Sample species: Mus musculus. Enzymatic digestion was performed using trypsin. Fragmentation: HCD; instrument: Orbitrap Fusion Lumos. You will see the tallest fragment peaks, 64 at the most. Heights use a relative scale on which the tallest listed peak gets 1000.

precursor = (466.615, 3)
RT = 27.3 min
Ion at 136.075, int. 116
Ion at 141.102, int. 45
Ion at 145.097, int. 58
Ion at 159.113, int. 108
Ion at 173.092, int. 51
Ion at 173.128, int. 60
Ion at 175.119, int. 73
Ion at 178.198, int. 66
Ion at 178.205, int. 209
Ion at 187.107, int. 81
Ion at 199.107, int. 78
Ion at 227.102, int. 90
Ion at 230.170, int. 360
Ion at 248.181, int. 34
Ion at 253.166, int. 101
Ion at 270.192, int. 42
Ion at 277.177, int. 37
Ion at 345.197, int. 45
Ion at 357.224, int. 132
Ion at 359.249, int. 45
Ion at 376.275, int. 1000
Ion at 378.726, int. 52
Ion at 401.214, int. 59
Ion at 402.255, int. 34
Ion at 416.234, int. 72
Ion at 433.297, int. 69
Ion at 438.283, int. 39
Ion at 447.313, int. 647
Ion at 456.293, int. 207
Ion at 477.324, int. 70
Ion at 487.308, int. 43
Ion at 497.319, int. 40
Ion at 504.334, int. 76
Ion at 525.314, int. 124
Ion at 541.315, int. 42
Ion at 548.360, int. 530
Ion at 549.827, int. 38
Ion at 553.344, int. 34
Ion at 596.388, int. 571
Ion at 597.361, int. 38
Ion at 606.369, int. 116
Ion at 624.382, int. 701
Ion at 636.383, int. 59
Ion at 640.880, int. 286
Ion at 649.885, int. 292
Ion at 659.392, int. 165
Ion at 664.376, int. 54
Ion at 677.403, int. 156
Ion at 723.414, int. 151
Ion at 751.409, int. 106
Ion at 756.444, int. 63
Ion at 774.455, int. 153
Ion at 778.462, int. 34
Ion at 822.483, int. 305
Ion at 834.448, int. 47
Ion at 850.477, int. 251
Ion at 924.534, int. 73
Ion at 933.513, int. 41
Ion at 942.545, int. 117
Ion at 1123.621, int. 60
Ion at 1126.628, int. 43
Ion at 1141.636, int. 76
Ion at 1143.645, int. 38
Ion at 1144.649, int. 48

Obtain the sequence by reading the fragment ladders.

In neutral form, the 3+ precursor at m/z 466.615 has a mass of 1396.823 Da.

y series from the C-terminal end, starting value H2O + H+ (19.018):
y1 376.275: +357.257 = K(+229.16)
y2 447.313: +71.038 = A
y3 548.360: +101.047 = T
y4 677.403: +129.043 = E
y5 774.455: +97.052 = P
y7 942.545: +168.090 = possibly A + P
Step from the last y ion to MH+: 455.29 = an unassigned stretch

In the b series, reading runs from the N-terminus and begins at a proton (1.007):
b2 187.107: +186.100 = possibly S + V
b4 456.293: +269.186 = possibly L/I + R
b5 553.344: +97.051 = P
b6 624.382: +71.038 = A
b8 850.477: +226.095 = possibly E + P
How far from the last b ion to MH+ minus water? 529.34 = an unassigned stretch

Result: [186.100][269.186]PAPETAK[TMT6plex], incomplete where a mass is shown.

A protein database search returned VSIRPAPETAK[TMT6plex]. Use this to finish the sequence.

186.100: VS, 186.100 by calculation
269.186: IR, 269.185 by calculation
The whole peptide comes to 1396.824 Da, against 1396.823 measured.

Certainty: very strong
Ion assignments:
- 376.275: y1
- 447.313: y2
- 548.360: y3
- 677.403: y4
- 774.455: y5
- 942.545: y7
- 549.827: y8++
- 606.369: y9++
- 649.885: y10++
- 187.107: b2
- 456.293: b4
- 553.344: b5
- 277.177: b5++
- 624.382: b6
- 850.477: b8
- 359.249: y1-NH3
- 659.392: y4-H2O
- 756.444: y5-H2O
- 378.726: y5-H2O++
- 924.534: y7-H2O
- 541.315: y8-NH3++
- 597.361: y9-H2O++
- 640.880: y10-H2O++
- 438.283: b4-H2O
- 933.513: b9-H2O
- 159.113: a2
- 596.388: a6
- 822.483: a8
- 145.097: internal TA-CO
- 173.092: internal TA
- 199.107: internal PE-CO
- 227.102: internal PE
- 270.192: internal IR
- 357.224: internal SIR
- 230.170: cleaved tag